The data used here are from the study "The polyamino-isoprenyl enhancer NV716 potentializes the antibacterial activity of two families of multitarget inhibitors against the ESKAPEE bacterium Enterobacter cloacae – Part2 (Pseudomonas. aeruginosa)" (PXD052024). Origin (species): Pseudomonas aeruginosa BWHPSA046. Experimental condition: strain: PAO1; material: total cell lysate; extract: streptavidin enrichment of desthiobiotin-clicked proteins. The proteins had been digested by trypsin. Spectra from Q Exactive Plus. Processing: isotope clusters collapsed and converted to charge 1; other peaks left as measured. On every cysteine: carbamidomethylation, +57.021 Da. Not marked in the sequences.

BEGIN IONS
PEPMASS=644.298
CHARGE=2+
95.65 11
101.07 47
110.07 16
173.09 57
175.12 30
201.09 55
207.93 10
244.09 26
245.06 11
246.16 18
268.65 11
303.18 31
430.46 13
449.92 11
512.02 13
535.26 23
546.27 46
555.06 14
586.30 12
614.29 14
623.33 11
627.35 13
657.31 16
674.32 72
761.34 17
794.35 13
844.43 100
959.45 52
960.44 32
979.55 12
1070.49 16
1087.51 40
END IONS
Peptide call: AEQDGLQNEQR - 0.99
Cleavages seen: 7 of 10
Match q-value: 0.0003
Residues the ladder does not order: A1-E2, G5-L6, N8-E9
Identified fragments:
immonium Q: 101.07
a2: 173.09
y1: 175.12
b2: 201.09
internal-QD: 244.09
y2: 303.18
y9-18^2: 535.26
y4: 546.27
y5: 674.32
y7: 844.43
y8: 959.45
y9-17: 1070.49
y9: 1087.51